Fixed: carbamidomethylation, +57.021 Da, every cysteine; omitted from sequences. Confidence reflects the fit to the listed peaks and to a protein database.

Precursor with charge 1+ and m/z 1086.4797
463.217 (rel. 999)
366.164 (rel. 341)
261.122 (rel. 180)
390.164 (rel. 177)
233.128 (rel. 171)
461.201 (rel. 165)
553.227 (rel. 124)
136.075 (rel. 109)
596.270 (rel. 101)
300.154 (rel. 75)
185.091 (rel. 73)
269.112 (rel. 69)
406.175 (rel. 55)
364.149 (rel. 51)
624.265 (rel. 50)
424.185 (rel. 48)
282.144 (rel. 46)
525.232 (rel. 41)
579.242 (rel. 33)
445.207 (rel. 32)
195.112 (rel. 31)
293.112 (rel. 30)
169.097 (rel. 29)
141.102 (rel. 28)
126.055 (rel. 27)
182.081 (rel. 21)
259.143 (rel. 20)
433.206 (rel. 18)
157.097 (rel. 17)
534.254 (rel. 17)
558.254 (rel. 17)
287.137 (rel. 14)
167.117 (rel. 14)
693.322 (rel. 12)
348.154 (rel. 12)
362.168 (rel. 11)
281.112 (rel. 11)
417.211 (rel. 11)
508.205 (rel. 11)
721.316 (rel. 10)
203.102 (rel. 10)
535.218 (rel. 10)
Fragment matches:
y4: 463.217
y3: 366.164
b2: 261.122
int. PYE: 390.164
a2: 233.128
int. PYEA: 461.201
b4: 553.227
Y immonium: 136.075
a5: 596.270
int. PS: 185.091
y2: 269.112
int. YEA: 364.149
b5: 624.265
b3: 424.185
int. PPS: 282.144
a4: 525.232
y4-H2O: 445.207
int. PP: 195.112
int. YE: 293.112
int. AP: 169.097
int. AP-CO: 141.102
y1: 182.081
int. PS-CO: 157.097
y5: 534.254
int. PYEAP: 558.254
int. PP-CO: 167.117
a6: 693.322
y3-H2O: 348.154
b6: 721.316
b4-H2O: 535.218
First choice: YPYEAPPSY - 0.99
Calculated mass: 1085.4706 Da
Precursor mass error: +1.7 ppm
Backbone bonds with an ion: 7 of 8
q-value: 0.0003
Residues the ladder does not order: Y1-P2

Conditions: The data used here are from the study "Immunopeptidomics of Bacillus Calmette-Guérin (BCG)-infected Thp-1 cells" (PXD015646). Sample details: organism: Homo sapiens infected with Mycobacterium bovis BCG; strain: THP-1; material: macrophage-like cells (PMA-differentiated); treatment: infection with BCG-GFP; extract: HLA class I-bound peptides (W6/32 immunoprecipitation); fraction: pooled odd HPLC fractions. Sample preparation did not include digestion with a protease. Data were collected on Orbitrap Fusion Lumos.